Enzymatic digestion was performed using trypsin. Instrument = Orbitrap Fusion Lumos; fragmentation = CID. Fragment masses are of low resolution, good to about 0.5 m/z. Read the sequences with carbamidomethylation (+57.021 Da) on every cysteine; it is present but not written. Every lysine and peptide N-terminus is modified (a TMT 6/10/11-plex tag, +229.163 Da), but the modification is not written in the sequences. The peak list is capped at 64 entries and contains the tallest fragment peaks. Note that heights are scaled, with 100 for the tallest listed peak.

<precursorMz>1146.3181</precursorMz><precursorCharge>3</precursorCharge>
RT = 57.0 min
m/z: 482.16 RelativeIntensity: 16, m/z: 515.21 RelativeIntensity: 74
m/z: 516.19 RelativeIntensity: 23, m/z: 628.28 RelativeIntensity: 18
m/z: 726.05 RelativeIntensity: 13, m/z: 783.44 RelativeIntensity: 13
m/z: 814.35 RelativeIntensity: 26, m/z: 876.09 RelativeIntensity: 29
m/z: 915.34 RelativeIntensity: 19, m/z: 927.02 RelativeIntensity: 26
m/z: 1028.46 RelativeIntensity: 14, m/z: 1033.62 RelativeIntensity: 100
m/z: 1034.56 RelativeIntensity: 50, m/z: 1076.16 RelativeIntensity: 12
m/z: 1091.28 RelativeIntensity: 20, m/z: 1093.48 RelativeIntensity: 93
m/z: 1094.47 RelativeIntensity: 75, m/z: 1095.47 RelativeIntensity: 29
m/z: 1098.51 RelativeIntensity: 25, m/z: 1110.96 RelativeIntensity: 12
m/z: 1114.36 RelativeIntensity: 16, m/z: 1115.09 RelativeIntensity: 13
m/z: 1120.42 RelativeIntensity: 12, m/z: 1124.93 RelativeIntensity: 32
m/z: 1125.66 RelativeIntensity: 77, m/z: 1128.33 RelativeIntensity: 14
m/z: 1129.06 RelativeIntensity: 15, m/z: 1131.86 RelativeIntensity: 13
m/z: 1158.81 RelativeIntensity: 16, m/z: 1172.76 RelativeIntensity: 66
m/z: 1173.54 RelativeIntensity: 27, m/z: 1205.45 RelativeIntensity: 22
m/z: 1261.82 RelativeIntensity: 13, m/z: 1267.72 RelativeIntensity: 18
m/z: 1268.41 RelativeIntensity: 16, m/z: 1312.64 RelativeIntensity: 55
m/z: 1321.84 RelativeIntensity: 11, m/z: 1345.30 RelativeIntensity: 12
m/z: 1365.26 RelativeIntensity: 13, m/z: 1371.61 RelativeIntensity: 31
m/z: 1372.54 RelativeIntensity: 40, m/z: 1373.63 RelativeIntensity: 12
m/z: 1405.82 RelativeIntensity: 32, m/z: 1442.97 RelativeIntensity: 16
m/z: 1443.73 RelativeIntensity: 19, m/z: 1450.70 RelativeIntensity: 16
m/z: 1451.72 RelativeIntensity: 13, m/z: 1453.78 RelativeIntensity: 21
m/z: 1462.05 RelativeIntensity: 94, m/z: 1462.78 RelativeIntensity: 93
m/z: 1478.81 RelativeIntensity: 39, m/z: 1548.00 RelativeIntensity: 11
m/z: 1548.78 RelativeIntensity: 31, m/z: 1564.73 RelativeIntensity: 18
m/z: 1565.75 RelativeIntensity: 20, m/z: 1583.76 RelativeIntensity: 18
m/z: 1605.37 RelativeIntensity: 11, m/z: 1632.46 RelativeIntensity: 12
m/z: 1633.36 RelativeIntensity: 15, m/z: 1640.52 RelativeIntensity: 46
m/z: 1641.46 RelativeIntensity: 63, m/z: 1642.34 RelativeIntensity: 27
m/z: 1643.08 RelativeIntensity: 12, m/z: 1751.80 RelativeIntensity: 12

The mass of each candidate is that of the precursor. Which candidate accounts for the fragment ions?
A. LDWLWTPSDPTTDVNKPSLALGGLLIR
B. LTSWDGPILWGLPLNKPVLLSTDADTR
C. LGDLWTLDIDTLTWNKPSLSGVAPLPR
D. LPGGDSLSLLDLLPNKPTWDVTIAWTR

Answer: C

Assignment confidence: confident
Matched peaks:
m/z 1033.62: y17²⁺
m/z 1462.05: y24²⁺
m/z 1093.48: y11
m/z 1094.47: y11 13C
m/z 515.21: b3
m/z 1172.76: b16²⁺
m/z 1478.81: b23²⁺
m/z 1371.61: b10
m/z 876.09: y14²⁺
m/z 927.02: y15²⁺
m/z 814.35: b5
m/z 516.19: b3 13C
m/z 1205.45: y20²⁺
m/z 1091.28: y18²⁺
m/z 1565.75: y13 13C
m/z 915.34: b6
m/z 1564.73: y13
m/z 1583.76: b25²⁺
m/z 628.28: b4
m/z 1442.97: b22²⁺
m/z 1450.70: y12
m/z 482.16: y4
m/z 1028.46: b7
m/z 1261.82: y21²⁺
m/z 1451.72: y12 13C
m/z 783.44: y13²⁺
m/z 726.05: y12²⁺
m/z 1548.00: y26²⁺